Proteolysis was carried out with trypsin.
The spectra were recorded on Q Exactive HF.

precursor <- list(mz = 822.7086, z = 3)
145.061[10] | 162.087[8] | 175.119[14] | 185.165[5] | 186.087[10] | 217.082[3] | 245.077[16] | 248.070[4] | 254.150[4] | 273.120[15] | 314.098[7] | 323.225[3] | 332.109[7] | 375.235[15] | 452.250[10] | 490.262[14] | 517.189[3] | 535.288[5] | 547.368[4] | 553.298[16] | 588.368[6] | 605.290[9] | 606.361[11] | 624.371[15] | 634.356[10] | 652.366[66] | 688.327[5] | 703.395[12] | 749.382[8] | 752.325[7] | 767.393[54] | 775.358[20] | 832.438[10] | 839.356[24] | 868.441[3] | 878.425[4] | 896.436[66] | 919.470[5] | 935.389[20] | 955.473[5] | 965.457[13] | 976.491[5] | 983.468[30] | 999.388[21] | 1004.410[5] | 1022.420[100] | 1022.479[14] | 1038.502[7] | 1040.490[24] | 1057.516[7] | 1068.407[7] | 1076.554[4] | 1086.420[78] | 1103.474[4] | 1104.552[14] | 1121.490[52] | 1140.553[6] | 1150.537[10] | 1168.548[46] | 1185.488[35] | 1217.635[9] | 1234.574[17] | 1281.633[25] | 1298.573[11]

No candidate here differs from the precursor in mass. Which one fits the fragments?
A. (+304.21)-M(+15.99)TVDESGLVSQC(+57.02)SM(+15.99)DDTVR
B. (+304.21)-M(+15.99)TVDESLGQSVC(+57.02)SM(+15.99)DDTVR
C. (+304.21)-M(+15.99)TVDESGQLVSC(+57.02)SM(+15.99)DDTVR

C.

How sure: high, 99%
Identified fragments: 175.119: y1; 375.235: y3; 490.262: y4; 605.290: y5; 752.325: y6; 839.356: y7; 999.388: y8; 1086.420: y9; 1185.488: y10; 1298.573: y11; 452.250: b1; 553.298: b2; 652.366: b3; 767.393: b4; 896.436: b5; 983.468: b6; 1040.490: b7; 1168.548: b8; 1281.633: b9; 688.327: y6-CH4SO; 775.358: y7-CH4SO; 935.389: y8-CH4SO; 1022.420: y9-CH4SO; 1068.407: y9-H2O; 1121.490: y10-CH4SO; 1234.574: y11-CH4SO; 535.288: b2-H2O; 588.368: b3-CH4SO; 634.356: b3-H2O; 703.395: b4-CH4SO; 749.382: b4-H2O; 832.438: b5-CH4SO; 878.425: b5-H2O; 919.470: b6-CH4SO; 965.457: b6-H2O; 976.491: b7-CH4SO; 1022.479: b7-H2O; 1104.552: b8-CH4SO; 1150.537: b8-H2O; 1217.635: b9-CH4SO; 624.371: a3; 868.441: a5; 955.473: a6; 1140.553: a8; 145.061: int SG; 186.087: int GQ; 217.082: int ES; 245.077: int DE; 248.070: int SC(+57.02); 273.120: int SGQ; 314.098: int DES-H2O; 332.109: int DES